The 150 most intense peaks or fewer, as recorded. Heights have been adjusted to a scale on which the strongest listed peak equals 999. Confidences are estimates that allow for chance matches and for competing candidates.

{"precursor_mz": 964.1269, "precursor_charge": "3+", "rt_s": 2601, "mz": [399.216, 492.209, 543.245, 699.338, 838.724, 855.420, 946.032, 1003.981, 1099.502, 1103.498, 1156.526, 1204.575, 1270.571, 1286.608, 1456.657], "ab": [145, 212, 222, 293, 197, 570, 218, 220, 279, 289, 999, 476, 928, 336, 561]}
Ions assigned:
y5 699.34
y7 855.42
y9 1099.50
y10 1156.53
y11 1270.57
y12 1456.66
b4 492.21
b10-H2O 1103.50
Candidate: TFNEALDTTQTVIWNGPM[+15.9949]GVFEFEK - 90%
Modifications: oxidation on M18
Elemental formula: C131H192N30O42S
Precursor error: +2.0 ppm
Share of listed intensity explained: 69%
Backbone bonds with an ion: 7 of 24
Observed mass: 2889.359 Da

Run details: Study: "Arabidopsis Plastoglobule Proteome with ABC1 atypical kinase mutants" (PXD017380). The origin of the sample is Arabidopsis thaliana. Recorded for this sample: strain: Col-0; time: 2.5 weeks growth; medium: soil, 16 hour photoperiod. Protease used: trypsin. Data were collected on Q Exactive.